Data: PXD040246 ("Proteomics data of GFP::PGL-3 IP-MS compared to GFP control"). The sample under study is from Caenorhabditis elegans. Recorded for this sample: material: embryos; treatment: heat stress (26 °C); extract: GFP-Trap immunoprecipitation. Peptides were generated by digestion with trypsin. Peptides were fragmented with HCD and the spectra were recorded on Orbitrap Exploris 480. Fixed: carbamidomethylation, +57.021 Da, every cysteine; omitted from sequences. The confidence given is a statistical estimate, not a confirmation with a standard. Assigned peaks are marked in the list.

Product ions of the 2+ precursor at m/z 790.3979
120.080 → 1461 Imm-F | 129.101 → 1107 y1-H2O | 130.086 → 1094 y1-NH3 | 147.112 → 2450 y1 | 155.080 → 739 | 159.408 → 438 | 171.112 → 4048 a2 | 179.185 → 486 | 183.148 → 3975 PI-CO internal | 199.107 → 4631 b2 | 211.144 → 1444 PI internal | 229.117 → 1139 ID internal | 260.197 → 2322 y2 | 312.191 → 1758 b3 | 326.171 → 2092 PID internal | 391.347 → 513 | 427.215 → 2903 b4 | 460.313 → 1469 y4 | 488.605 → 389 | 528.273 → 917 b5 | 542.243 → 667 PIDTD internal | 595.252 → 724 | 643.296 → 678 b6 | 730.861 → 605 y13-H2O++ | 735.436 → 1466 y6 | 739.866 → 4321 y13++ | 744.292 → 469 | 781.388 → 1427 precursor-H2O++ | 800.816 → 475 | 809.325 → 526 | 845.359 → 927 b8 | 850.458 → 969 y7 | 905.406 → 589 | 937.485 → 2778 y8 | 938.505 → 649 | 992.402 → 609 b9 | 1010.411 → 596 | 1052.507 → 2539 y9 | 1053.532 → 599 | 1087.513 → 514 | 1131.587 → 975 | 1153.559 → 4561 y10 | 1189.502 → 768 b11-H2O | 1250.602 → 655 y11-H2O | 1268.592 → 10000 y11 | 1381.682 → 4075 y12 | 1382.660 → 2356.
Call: TPIDTDSDFQSLLK - very high, 99%
Error: +2.2 ppm | From protein: MMS19 nucleotide excision repair protein (mms-19, O76384) | Neutral mass: 1578.781 Da | Residues the ladder does not order: S11-L12